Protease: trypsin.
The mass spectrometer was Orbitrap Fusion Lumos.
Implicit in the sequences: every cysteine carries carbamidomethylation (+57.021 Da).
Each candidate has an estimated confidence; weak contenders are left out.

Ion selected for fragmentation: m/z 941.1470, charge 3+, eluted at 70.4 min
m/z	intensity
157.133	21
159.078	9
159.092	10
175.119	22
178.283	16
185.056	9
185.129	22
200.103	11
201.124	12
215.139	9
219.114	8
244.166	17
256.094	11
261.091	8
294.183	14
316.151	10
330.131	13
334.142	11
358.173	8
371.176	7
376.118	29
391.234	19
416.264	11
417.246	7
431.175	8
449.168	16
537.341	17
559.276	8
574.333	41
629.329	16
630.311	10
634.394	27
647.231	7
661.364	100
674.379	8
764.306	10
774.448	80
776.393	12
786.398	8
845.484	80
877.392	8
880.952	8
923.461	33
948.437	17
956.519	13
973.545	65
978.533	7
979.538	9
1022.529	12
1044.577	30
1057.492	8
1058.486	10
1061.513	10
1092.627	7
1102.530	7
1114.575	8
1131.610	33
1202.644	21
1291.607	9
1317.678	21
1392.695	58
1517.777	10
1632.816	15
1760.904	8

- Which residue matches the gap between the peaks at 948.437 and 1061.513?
  They sit 113.076 apart, and that matches leucine or isoleucine (L/I) (residue mass 113.084).

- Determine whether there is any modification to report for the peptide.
  Yes (deamidation on N12 and deamidation on N15).

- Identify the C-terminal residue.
  The residue is arginine (R).

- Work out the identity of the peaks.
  {"157.133": "a2", "159.078": "internal AS", "175.119": "y1", "185.129": "b2", "200.103": "internal AQ", "201.124": "internal SL", "219.114": "internal AF", "316.151": "internal SEV", "334.142": "internal FGE", "358.173": "internal ASAQ", "416.264": "y4", "431.175": "internal DSEV", "449.168": "internal FGED", "574.333": "y6", "661.364": "y7", "774.448": "y8", "845.484": "y9", "880.952": "y18^2", "948.437": "b9", "956.519": "y10-NH3", "973.545": "y10", "978.533": "y20-NH3^2", "1044.577": "y11", "1061.513": "b10", "1114.575": "y12-NH3", "1131.610": "y12", "1202.644": "y13", "1317.678": "y14", "1517.777": "y16", "1632.816": "y17", "1760.904": "y18"}

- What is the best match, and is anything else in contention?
  LAFGEDSEVIKN[+0.9840]SLN[+0.9840]ASAQAISGTGALR (fairly confident, 95%)

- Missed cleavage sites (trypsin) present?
  Missed cleavage count: 1; located after K11.

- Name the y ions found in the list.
  y1, y4, y6, y7, y8, y9, y10, y11, y12, y13, y14, y16, y17 and y18.

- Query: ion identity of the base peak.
  m/z 661.364 = y7; the last 7 residues (SGTGALR), charge 1+.